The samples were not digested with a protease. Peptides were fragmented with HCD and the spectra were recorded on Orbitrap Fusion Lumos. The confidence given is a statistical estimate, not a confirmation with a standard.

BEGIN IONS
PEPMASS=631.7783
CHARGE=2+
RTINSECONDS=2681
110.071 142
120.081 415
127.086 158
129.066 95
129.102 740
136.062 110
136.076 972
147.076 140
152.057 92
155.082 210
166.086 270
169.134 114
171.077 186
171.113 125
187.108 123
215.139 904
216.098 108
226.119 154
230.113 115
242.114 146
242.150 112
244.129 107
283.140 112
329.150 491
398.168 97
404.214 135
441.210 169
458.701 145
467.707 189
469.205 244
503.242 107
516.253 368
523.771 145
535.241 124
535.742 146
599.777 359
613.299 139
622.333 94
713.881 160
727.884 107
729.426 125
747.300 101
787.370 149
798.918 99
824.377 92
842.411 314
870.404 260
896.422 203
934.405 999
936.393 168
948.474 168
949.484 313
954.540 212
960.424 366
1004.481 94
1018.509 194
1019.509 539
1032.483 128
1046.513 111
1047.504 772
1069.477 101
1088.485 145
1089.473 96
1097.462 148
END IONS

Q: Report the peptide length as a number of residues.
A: Number of residues: 11.

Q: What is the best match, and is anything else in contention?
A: SSQGRPSSM[+15.9949]YF
Confidence in the match: 99%
Also possible: none close

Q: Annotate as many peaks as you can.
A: immonium F at 120.081; immonium Y at 136.076; a2 at 147.076; y1 at 166.086; y2 at 329.150; b9-18^2+ at 458.701; b9^2+ at 467.707; b5 at 516.253; y9-18^2+ at 535.742; precursor-64^2+ at 599.777; y6 at 747.300; b8 at 787.370; b9-64 at 870.404; y8-64 at 896.422; b9 at 934.405; y8 at 960.424; a10 at 1069.477; y9 at 1088.485; b10 at 1097.462

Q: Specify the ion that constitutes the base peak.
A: Ion b9 is the peak at m/z 934.405: the first 9 residues (SSQGRPSSM), charge 1+.

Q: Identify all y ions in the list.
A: y1, y2, y6, y8 and y9.